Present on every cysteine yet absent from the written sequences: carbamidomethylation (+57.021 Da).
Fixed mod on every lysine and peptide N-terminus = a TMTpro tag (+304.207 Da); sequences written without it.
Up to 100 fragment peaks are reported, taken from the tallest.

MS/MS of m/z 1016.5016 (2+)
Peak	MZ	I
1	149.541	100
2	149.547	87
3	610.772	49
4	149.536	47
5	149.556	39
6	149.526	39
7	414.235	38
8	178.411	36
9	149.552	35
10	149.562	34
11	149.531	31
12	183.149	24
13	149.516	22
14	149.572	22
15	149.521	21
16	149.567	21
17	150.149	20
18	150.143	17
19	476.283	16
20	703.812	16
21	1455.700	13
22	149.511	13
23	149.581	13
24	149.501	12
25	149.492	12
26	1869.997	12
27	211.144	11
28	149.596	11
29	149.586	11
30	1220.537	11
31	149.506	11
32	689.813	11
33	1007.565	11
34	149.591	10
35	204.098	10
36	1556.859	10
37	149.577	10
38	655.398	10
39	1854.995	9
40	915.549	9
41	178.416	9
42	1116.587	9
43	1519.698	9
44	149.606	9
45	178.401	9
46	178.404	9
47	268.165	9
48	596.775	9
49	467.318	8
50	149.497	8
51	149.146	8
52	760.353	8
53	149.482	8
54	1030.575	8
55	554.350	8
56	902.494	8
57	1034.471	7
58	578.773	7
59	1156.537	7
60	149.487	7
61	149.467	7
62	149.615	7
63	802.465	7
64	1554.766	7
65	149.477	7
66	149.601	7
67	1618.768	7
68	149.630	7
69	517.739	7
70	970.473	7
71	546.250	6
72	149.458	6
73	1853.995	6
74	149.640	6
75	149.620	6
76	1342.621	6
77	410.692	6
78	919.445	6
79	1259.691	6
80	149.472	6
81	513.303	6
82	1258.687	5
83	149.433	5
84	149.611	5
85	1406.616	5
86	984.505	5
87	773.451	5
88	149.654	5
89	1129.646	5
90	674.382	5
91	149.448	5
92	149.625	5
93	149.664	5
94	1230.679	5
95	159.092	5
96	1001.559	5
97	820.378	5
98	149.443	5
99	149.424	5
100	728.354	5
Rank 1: M[Oxidation]HCAVDGEWLVPIGQ
Estimated probability: 90%
Mods: oxidation on M1
Formula: C83[13C]7H139N21[15N]2O26S2
Calculated mass: 2030.9879 Da
Matched intensity: 18%
Observed mass: 2030.989 Da
Specificity: one end was not made by the enzyme
Interpreted peaks: {"Imm-W": 159.092, "y2": 204.098, "y4": 414.235, "y5": 513.303, "b7++": 546.250, "b8++": 610.772, "b9++": 703.812, "b10++": 760.353, "b4": 820.378, "b5": 919.445, "b6-CH4SO": 970.473, "parent-CH4SO++": 984.505, "b6": 1034.471, "b8-CH4SO": 1156.537, "b8": 1220.537, "b9-CH4SO": 1342.621, "b9": 1406.616, "b10-CH4SO": 1455.700, "b10": 1519.698, "b11-CH4SO": 1554.766, "b11": 1618.768}

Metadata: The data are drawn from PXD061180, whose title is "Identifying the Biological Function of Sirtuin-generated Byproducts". Derived from Homo sapiens. Proteins were digested with trypsin. The mass spectrometer used was Orbitrap Fusion Lumos, with HCD as the fragmentation method.